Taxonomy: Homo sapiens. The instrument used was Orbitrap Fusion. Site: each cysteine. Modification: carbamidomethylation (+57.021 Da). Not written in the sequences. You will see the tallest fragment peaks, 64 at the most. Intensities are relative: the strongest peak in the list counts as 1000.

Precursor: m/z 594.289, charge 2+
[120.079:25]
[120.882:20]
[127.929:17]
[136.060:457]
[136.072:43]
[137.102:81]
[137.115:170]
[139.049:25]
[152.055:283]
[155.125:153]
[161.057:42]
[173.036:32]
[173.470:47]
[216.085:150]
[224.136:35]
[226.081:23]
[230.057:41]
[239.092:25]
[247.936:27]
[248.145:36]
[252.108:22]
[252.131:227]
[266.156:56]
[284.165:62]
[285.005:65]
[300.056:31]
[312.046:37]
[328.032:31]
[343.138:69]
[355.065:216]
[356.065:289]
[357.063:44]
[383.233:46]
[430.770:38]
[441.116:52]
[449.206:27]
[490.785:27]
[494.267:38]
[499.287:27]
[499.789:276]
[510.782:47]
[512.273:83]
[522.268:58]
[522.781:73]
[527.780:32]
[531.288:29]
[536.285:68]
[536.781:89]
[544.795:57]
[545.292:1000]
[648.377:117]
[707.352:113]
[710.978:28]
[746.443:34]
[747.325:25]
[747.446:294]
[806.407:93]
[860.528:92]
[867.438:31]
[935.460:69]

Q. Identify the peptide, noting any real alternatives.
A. S(+79.97)CLVK(+8.01)EVEK(+8.01), probability 0.99

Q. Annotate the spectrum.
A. 137.115 (y1-H2O), 155.125 (y1), 230.057 (b2-H3PO4), 266.156 (y2-H2O), 284.165 (y2), 328.032 (b2), 343.138 (b3-H3PO4), 383.233 (y3), 430.770 (y7++), 441.116 (b3), 494.267 (y4-H2O), 510.782 (y8++), 512.273 (y4), 545.292 (parent-H3PO4++), 648.377 (y5), 707.352 (b6-H3PO4), 747.446 (y6), 860.528 (y7), 935.460 (b8-H3PO4)

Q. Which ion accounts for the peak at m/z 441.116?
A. You are looking at b3 at m/z 441.116, which corresponds to the first 3 residues (SCL), charge 1+.

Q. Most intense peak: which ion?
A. The identity of the m/z 545.292 peak is parent-H3PO4++: the whole peptide after loss of phosphoric acid.